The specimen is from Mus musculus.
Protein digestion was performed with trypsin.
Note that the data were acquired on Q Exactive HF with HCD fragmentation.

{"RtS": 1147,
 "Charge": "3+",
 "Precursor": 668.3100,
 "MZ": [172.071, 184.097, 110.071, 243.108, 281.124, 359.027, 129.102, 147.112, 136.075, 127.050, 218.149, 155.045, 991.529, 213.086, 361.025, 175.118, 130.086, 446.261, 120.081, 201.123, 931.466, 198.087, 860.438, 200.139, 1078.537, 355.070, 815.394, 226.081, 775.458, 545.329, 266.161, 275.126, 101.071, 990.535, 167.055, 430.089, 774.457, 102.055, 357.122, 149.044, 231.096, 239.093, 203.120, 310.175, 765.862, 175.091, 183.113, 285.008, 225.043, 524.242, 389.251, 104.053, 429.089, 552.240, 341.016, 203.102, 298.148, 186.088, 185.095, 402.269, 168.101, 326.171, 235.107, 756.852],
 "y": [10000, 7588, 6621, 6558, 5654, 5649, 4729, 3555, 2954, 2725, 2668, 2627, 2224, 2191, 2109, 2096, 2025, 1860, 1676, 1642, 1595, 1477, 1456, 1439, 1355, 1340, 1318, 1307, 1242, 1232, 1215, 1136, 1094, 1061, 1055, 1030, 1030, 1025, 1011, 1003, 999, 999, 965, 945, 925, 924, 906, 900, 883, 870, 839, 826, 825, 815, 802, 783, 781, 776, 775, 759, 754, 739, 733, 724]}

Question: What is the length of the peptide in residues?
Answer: 18 residues long.

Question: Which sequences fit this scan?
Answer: GNAMVEEGHFAAEDVK[+100.0160]AK
Posterior probability: 99%

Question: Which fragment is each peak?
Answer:
ion	m/z
b2	172.071
imm. H	110.071
b3	243.108
y1-H2O	129.102
y1	147.112
y2	218.149
b2-NH3	155.045
y1-NH3	130.086
y3	446.261
imm. F	120.081
y2-NH3	201.123
y8	931.466
y7	860.438
y2-H2O	200.139
y9	1078.537
y14++	815.394
b3-NH3	226.081
y4	545.329
imm. E	102.055
b4-NH3	357.122
y13++	765.862
imm. M	104.053
internal NA	186.088
y13-H2O++	756.852

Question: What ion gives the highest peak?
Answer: The m/z 172.071 peak is b2, meaning the first 2 residues (GN), charge 1+.